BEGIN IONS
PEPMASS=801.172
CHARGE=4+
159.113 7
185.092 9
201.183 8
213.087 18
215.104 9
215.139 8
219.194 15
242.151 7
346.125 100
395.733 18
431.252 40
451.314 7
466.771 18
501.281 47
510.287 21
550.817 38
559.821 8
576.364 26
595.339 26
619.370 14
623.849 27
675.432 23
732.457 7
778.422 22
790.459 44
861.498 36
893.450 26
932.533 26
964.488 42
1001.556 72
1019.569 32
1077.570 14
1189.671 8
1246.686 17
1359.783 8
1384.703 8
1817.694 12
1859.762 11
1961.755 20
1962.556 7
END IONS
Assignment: [iTRAQ8plex]-TGIVDAASVAGLLTTSESM[Oxidation]IADK[iTRAQ8plex]PDD (prob. 0.99)
PTMs: an iTRAQ 8-plex tag on the N-terminus, oxidation on M19 and an iTRAQ 8-plex tag on K23
Elemental formula: C122[13C]14H229N33[15N]2O50S
Matched intensity: 63%
Bonds covered: 14 of 25
Precursor neutral mass: 3200.659 Da
Order not fixed by the main ion series: T1-I3, V9-A10, L13-M19, P24-D26
Annotation: y3 (346.125); b8-H2O (1001.556); b5 (790.459); y6 (964.488); b6 (861.498); b8 (1019.569); y5 (893.450); b7 (932.533); b3 (576.364); b4 (675.432); y4 (778.422); int. PD (213.087); b11 (1246.686); y7 (1077.570); int. ADK[iTRAQ8plex] (619.370); int. PD-CO (185.092); int. VD (215.104); b10 (1189.671); int. LT (215.139); b12 (1359.783); int. IADK[iTRAQ8plex] (732.457); int. AGL (242.151)

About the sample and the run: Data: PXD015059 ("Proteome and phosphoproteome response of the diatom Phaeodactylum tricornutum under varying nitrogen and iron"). The biological source of the sample is Phaeodactylum tricornutum. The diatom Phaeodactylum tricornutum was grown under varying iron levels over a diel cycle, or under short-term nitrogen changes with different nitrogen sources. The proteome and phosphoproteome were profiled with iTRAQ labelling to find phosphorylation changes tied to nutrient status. Experimental condition: material: cells; fraction: fraction 1. Instrument = LTQ Orbitrap Velos.